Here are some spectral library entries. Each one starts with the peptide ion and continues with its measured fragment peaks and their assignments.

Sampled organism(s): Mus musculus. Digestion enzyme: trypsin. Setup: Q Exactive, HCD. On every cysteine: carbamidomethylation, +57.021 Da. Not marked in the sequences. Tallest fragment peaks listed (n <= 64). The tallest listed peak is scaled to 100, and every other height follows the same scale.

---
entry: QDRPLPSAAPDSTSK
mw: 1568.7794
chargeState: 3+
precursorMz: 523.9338
mz: [101.071,129.102,130.086,131.118,141.102,147.113,157.133,158.092,167.082,175.071,175.119,185.092,185.128,187.108,193.082,197.129,203.066,212.140,213.087,225.123,230.149,234.144,240.134,242.149,244.092,261.155,272.086,317.655,342.214,379.700,383.163,388.706,400.190,422.226,424.222,436.255,461.772,462.267,462.750,471.764,537.249,538.333,564.272,582.337,593.301,610.331,614.324,634.303,651.419,678.318,682.372,689.320,690.333,705.334,727.405,776.392,788.385,794.414,804.355,831.356,837.453,863.406,865.450,908.489]
intensity: [19,69,23,18,46,35,19,11,11,19,17,12,14,30,22,18,14,12,19,16,12,12,40,13,15,19,11,36,11,12,16,22,11,42,14,16,18,20,32,18,24,34,20,28,27,64,16,100,13,13,14,34,14,21,11,31,12,12,13,15,18,39,20,12]
annotation: ["a1","y1-H2O","y1-NH3",null,null,"y1",null,null,"internal-PS-H2O","internal-DS-CO",null,"internal-PS",null,null,null,null,"internal-DS",null,"internal-PD",null,null,"y2","internal-AAP",null,"b2",null,null,"y6²⁺",null,null,"b3-NH3","b7-H2O²⁺","b3","y4","b8-H2O²⁺",null,null,null,null,null,"y5",null,null,"a5","b5-NH3","b5",null,"y6",null,null,null,null,null,"y7",null,null,null,"b7",null,null,"a8","y9","b8",null]
Confidence: confident